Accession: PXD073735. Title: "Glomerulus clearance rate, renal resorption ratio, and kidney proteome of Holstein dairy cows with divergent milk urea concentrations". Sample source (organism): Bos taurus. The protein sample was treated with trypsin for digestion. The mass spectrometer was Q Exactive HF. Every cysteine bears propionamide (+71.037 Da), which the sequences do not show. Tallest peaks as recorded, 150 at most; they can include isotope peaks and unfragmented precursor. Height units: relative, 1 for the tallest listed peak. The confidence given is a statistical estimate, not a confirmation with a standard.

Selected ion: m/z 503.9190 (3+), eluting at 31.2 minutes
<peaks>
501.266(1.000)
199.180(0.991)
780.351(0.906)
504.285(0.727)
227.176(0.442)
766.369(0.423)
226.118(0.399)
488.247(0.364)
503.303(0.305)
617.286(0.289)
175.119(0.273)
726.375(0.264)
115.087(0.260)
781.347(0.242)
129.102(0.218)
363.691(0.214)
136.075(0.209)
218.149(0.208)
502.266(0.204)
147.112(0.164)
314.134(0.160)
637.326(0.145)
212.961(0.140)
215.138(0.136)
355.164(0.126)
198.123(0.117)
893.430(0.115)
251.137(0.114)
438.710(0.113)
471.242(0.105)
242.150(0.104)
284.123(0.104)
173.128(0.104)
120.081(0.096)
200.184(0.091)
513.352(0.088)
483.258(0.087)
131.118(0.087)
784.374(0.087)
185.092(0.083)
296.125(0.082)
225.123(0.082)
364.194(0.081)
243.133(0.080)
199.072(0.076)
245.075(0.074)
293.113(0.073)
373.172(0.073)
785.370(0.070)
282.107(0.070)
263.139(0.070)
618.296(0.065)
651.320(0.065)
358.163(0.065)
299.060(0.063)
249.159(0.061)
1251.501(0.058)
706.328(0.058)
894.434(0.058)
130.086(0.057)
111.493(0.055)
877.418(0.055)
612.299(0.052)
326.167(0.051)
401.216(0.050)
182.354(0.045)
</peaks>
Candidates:
1. ILEDPSEPQPGEAK (90%)
Modifications: none
Elemental formula: C65H104N16O25
Intensity explained: 49%
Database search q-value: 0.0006
Protein match: Carnitine O-palmitoyltransferase 1, muscle isoform (CPT1A, A0A3Q1M507)
Residues: 366-379
Species: Bos taurus
Measured neutral mass: 1508.735 Da
Fragment ions: y1-18 = 129.10 | y1-17 = 130.09 | y1 = 147.11 | PS internal = 185.09 | PQ-28 internal = 198.12 | a2 = 199.18 | a2 13C = 200.18 | LE-28 internal = 215.14 | y2 = 218.15 | LE-18 internal = 225.12 | PQ internal = 226.12 | b2 = 227.18 | LE internal = 243.13 | ED internal = 245.08 | y5(2+) = 251.14 | PGE internal = 284.12 | PSE-18 internal = 296.13 | PSE internal = 314.13 | LED internal = 358.16 | y7(2+) = 363.69 | y7(2+) 13C = 364.19 | b4 = 471.24 | y5-18 = 483.26 | y5 = 501.27 | y5 13C = 502.27 | y6-17 = 612.30 | y7 = 726.38 | b7 = 784.37 | b7 13C = 785.37